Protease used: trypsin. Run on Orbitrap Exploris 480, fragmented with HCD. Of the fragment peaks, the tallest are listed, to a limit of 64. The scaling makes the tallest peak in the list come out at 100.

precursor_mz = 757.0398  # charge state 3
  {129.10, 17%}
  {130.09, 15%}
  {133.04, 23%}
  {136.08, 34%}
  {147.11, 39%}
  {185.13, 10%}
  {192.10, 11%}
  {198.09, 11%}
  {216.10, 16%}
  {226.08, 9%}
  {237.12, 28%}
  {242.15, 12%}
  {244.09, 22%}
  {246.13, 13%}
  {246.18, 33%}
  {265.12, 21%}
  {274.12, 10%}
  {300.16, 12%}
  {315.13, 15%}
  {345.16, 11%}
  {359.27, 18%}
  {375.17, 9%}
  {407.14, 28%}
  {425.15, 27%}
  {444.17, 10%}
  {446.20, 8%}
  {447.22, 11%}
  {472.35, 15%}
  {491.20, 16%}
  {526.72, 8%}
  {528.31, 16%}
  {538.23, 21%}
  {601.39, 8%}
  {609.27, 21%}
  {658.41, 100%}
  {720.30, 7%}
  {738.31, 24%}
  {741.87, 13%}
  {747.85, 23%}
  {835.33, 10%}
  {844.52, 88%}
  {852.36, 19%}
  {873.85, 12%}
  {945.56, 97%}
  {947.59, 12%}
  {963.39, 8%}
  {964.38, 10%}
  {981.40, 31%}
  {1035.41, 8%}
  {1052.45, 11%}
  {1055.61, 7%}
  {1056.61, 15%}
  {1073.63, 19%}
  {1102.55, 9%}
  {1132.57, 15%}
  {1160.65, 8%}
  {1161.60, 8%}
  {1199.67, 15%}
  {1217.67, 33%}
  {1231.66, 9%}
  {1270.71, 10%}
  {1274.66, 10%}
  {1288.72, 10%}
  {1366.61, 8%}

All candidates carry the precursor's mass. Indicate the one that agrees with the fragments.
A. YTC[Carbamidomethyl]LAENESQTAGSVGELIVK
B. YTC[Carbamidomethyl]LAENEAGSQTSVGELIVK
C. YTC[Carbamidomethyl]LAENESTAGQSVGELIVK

It is B, YTC[Carbamidomethyl]LAENEAGSQTSVGELIVK. b and y ions matched to peaks: 16 for A, 19 for B and 15 for C.

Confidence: 99%
Identified fragments:
| m/z | ion |
|---|---|
| 129.10 | y1-18 |
| 130.09 | y1-17 |
| 133.04 | imm C(cam) |
| 136.08 | imm Y |
| 147.11 | y1 |
| 185.13 | int(LA) |
| 198.09 | int(SQ-18) |
| 216.10 | int(SQ) |
| 226.08 | int(EN-18) |
| 237.12 | a2 |
| 244.09 | int(EN) |
| 246.13 | int(C[Carbamidomethyl]L-28) |
| 246.18 | y2 |
| 265.12 | b2 |
| 274.12 | int(C[Carbamidomethyl]L) |
| 300.16 | int(GEL) |
| 315.13 | int(AEN) |
| 345.16 | int(C[Carbamidomethyl]LA) |
| 359.27 | y3 |
| 375.17 | int(TC[Carbamidomethyl]L) |
| 407.14 | b3-18 |
| 425.15 | b3 |
| 444.17 | int(AENE) |
| 446.20 | int(TC[Carbamidomethyl]LA) |
| 472.35 | y4 |
| 528.31 | y10-18^2+ |
| 538.23 | b4 |
| 601.39 | y5 |
| 609.27 | b5 |
| 658.41 | y6 |
| 720.30 | b6-18 |
| 738.31 | b6 |
| 835.33 | b7-17 |
| 844.52 | y8 |
| 852.36 | b7 |
| 945.56 | y9 |
| 963.39 | b8-18 |
| 964.38 | b8-17 |
| 981.40 | b8 |
| 1035.41 | b9-17 |
| 1055.61 | y10-18 |
| 1073.63 | y10 |
| 1160.65 | y11 |
| 1199.67 | y12-18 |
| 1217.67 | y12 |
| 1270.71 | y13-18 |
| 1288.72 | y13 |